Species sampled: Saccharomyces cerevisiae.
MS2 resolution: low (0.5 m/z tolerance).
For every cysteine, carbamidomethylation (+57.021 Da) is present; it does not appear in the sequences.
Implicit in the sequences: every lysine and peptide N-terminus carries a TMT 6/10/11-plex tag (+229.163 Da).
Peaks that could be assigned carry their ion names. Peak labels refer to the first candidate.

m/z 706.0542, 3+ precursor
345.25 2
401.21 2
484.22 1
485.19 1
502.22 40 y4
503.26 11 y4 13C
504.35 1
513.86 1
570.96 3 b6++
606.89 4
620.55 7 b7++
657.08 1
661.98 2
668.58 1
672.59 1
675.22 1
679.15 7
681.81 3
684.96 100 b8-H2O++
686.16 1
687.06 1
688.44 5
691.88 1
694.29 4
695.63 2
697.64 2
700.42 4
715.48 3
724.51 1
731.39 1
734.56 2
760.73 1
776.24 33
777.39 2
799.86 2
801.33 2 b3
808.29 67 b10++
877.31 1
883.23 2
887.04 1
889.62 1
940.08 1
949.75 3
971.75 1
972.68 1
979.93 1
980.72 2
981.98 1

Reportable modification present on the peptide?
Yes, it carries oxidation on M8.

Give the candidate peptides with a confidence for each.
DVKPQNVM[+15.9949]IDPTER, 99%